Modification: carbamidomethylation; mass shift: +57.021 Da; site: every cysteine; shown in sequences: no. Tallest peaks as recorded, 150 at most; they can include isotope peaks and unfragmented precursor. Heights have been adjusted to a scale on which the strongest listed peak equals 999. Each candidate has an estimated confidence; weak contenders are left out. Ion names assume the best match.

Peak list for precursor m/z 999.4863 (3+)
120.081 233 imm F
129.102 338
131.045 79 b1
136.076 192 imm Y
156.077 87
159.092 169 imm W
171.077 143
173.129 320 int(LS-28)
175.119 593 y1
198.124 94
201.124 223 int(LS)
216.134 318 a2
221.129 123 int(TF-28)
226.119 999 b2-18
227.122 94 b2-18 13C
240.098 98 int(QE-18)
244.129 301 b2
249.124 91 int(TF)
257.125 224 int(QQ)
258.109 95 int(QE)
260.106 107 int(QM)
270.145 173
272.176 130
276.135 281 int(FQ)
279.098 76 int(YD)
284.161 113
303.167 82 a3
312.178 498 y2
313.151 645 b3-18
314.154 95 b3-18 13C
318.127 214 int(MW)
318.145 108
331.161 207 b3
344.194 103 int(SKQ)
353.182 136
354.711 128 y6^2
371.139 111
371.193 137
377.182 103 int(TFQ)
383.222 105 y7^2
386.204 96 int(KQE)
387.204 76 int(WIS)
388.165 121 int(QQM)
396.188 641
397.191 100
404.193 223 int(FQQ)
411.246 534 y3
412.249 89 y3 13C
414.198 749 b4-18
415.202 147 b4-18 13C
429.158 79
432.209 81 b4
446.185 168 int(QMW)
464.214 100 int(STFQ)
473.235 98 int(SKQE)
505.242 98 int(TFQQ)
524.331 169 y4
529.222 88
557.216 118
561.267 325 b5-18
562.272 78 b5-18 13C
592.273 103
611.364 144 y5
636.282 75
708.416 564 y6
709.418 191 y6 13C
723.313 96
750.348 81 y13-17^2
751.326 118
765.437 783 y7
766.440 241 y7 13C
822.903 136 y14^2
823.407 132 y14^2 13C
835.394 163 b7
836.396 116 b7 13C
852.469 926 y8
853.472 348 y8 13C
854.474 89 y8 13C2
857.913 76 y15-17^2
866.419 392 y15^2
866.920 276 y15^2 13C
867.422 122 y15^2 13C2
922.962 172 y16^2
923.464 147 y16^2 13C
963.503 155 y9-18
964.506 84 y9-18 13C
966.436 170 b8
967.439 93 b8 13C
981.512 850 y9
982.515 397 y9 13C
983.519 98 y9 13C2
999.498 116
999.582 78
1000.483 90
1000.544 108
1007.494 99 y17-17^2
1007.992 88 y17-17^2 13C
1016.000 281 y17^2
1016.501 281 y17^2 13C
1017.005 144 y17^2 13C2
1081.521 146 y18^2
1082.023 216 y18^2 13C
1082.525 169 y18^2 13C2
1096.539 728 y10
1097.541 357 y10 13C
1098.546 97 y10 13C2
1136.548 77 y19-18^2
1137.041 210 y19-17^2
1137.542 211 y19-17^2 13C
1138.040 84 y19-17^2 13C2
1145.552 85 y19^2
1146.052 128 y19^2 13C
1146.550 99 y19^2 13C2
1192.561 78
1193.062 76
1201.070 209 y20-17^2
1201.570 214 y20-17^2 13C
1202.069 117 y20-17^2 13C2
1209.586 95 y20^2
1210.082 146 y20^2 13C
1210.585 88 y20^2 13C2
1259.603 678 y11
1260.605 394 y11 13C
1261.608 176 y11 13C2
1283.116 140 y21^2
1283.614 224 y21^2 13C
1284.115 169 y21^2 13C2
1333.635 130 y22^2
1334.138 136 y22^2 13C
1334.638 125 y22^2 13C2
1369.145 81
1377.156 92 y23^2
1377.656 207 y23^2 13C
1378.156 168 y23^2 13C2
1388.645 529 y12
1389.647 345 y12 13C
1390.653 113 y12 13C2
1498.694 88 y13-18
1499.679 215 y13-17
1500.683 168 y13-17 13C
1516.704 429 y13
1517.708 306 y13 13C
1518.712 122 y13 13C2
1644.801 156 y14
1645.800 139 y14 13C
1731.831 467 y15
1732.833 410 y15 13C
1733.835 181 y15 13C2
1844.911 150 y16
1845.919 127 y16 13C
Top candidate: [+43.0058]-SLSTFQQMWISKQEYDESGPSIVHR (confidence 0.99)
Molecular formula: C131H198N36O43S
Monoisotopic mass: 2995.4134 Da
Precursor mass error: +7.9 ppm
Backbone bonds with an ion: 24 of 24

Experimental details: Origin (species): Homo sapiens. Conditions of this sample: clinical group: histologically normal; time: adult; material: natural killer cells; extract: basic reversed-phase peptide fractionation; method: basic reversed-phase fractionation, LTQ Orbitrap Elite; fraction: 26. The method of fragmentation was HCD.